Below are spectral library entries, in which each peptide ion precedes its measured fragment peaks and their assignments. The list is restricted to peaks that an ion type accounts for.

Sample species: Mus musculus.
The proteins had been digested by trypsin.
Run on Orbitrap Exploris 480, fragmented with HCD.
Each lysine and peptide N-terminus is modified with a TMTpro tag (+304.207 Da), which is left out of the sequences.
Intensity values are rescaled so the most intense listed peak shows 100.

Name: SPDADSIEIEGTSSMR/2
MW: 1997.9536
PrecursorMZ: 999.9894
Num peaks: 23
175.120 28 y1+
305.215 30 whole tag
364.254 22 a1+
392.249 88 b1+
399.154 10 int(PDAD)
604.330 31 b3+
638.296 58 y6+
675.366 8 b4+
767.339 14 y7+
790.395 29 b5+
877.428 16 b6+
880.425 32 y8+
990.515 9 b7+
1009.468 16 y9+
1119.555 25 b8+
1191.572 8 y11-H2O+
1209.585 100 y11+
1232.640 8 b9+
1324.615 15 y12+
1361.682 9 b10+
1395.650 80 y13+
1510.678 8 y14+
1607.731 61 y15+
Chance of being right: 0.99

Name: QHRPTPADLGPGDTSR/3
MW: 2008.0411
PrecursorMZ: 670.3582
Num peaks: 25
158.093 9 y1-NH3+
175.120 36 y1+
245.126 15 y2-NH3+
262.153 7 y2+
270.110 9 int(PGD)
284.125 8 int(PAD)
305.216 15 whole tag
355.209 9 b3-NH3++
363.201 84 y3+
363.722 9 b3++
433.275 17 b1+
454.259 6 b5-NH3++
604.332 37 b8++
604.834 43 b8++ isotope
615.276 8 y6-NH3+
632.303 10 y6+
689.326 20 y7+
689.385 19 b10++
689.888 26 b10++ isotope
802.409 100 y8+
823.936 16 b13++
824.438 22 b13++ isotope
1085.523 17 y11+
1283.628 29 y13+
1284.633 42 y13+ isotope
Chance of being right: 0.99

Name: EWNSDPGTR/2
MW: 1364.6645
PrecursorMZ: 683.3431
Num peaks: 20
155.082 1 int(PG)
158.093 3 y1-NH3+
175.120 9 y1+
256.131 2 int(PGT)
259.142 2 y2-NH3+
276.168 2 y2+
305.216 1 whole tag
316.163 1 y3-NH3+
406.265 2 a1+
412.232 1 y4-H2O+
413.216 10 y4-NH3+
430.243 100 y4+
434.259 6 b1+
592.344 1 a2+
620.340 1 b2+
734.384 2 b3+
918.436 1 b5-H2O+
919.420 2 b5-NH3+
932.428 2 y8+
936.444 25 b5+
Chance of being right: 0.99